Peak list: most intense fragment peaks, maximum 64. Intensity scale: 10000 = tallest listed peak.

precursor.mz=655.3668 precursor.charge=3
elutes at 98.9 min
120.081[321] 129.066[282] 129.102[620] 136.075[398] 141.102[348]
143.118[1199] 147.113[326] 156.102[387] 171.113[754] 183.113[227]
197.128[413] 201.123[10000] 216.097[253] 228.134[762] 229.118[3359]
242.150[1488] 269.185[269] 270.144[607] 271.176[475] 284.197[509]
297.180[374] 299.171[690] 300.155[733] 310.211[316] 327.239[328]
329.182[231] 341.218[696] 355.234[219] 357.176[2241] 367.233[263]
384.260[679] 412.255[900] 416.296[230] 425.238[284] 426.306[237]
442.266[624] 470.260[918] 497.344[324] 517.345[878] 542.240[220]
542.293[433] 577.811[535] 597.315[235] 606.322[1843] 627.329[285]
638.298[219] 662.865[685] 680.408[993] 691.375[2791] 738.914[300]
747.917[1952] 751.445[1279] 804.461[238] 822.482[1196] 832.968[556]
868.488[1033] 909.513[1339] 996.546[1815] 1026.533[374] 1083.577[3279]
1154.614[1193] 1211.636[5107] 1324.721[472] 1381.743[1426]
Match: DIAGLLGIGASSSAAYTLRK
Estimated probability: 0.99
Other candidates: none
Mass error: +2.4 ppm
Bond coverage: 17 of 19
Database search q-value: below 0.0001
Taxon: Trichoplusia ni
Precursor neutral mass: 1963.079 Da
Peaks accounted for: 201.123: a2, 1211.636: y12, 229.118: b2, 1083.577: y10, 691.375: y14++, 357.176: b4, 747.917: y15++, 606.322: y12++, 996.546: y9, 242.150: internal-IAG, 1381.743: y14, 909.513: y8, 751.445: y6, 143.118: internal-GL-CO, 822.482: y7, 1154.614: y11, 868.488: y18++, 680.408: y5, 470.260: b5, 517.345: y4, 228.134: internal-GIG, 171.113: internal-GL, 300.155: b3, 341.218: internal-GLLG, 299.171: internal-GIGA, 662.865: y13++, 442.266: a5, 129.102: y1-H2O, 832.968: y17++, 577.811: y11++, 284.197: internal-GLL, 1324.721: y13, 542.293: y10++, 136.075: immonium Y, 147.113: y1, 738.914: y15-H2O++, 129.066: internal-AG, 216.097: internal-GAS, 804.461: y16++, 597.315: y12-H2O++, 329.182: a4, 416.296: y3, 355.234: internal-IAGL

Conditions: Sample: Trichoplusia ni. The peptides result from digestion with trypsin. Instrument = Orbitrap Exploris 480; fragmentation = HCD.